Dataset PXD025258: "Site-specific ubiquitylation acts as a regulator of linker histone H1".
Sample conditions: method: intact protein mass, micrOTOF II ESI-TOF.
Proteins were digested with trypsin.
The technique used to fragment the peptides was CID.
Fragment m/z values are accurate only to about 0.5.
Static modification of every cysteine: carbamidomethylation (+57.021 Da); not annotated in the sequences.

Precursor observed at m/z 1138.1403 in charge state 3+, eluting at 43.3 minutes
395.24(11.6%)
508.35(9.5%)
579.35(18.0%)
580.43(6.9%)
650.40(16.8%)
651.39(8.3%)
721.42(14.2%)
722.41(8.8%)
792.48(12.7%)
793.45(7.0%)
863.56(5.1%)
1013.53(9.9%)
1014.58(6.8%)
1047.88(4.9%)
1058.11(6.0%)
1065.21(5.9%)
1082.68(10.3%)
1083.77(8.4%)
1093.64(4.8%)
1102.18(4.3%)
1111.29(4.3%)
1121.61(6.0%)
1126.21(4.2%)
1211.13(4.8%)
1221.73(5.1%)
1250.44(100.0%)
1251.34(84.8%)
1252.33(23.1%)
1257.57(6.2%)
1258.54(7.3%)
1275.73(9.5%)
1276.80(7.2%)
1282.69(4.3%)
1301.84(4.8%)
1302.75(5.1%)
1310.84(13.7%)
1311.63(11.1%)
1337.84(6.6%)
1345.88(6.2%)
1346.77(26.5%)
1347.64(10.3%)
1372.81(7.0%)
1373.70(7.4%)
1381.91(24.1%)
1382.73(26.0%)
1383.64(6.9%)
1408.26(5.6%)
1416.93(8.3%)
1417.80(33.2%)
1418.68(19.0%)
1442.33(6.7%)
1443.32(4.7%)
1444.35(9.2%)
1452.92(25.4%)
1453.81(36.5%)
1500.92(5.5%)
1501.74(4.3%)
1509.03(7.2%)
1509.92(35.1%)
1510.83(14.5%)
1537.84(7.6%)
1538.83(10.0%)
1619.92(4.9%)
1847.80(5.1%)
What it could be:
#1 EPPLADN(+0.98)LYDEDDDDEGEEEEEAAAAAIGYR 85%
#2 none of these 15%
Modified residues: deamidation on N7
Molecular formula: C142H206N34O64
Calculated mass: 3411.3910 Da
Error: +2.4 ppm
Bond coverage: 13 of 30
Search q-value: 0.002
Neutral mass: 3411.399 Da
Marked peaks:
395.24,y3+
579.35,y5+
650.40,y6+
721.42,y7+
792.48,y8+
863.56,y9+
1121.61,y11+
1250.44,y12+
1258.54,b11+
1373.70,b12+
1847.80,b16+
1211.13,b21++
1275.73,b22++
1310.84,b23++
1346.77,b24++
1381.91,b25++
1417.80,b26++
1509.92,b28++
1619.92,b30++
508.35,y4+ or b5+
1444.35,b27-H2O++ or y26-H2O++
1452.92,y26++ or b27++
580.43,y5+ isotope
651.39,y6+ isotope
793.45,y8+ isotope
1251.34,y12+ isotope